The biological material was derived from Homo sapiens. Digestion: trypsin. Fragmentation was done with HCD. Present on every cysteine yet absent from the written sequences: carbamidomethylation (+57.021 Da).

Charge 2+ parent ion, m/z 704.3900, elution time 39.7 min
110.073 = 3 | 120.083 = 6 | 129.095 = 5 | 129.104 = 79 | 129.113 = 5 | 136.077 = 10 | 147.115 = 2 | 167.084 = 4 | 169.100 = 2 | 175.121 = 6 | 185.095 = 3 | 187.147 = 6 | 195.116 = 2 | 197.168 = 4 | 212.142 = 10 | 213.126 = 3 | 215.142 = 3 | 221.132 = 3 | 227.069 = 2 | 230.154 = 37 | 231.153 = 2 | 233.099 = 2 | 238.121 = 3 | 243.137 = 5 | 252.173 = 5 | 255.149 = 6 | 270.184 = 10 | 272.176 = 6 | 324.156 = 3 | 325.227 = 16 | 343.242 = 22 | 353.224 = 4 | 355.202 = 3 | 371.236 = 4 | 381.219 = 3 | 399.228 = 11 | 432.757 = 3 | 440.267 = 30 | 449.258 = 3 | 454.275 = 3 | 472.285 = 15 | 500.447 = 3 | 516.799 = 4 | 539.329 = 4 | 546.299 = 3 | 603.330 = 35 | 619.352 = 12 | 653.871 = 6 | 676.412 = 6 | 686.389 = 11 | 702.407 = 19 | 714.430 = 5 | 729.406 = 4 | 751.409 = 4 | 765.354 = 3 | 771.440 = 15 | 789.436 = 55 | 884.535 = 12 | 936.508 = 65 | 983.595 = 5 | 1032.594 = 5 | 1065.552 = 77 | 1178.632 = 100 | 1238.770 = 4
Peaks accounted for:
ion	m/z
y1 +R	175.121
y2 +P	272.176
y4 +PA	440.267
y5 +Y	603.330
y6 +V	702.407
y7 +S	789.436
y8 +F	936.508
y9 +E	1065.552
y10 +L	1178.632
y11^2 +K	653.871
b2 +TK	230.154
b3 +L	343.242
b4 +E	472.285
b5 +F	619.352
y2-NH3	255.149
b2-H2O	212.142
b2-NH3	213.126
b3-H2O	325.227
b4-H2O	454.275
internal PA	169.100
internal LE-CO	215.142
internal LE	243.137
internal KLE-H2O	353.224
internal KLE	371.236
immonium F	120.083
immonium Y	136.077
Rank 1: TKLEFSVYPAPR
Match probability: 99%
Molecular formula: C66H102N16O18
Error: +6.8 ppm
Share of listed intensity explained: 69%
Bonds covered: 10 of 11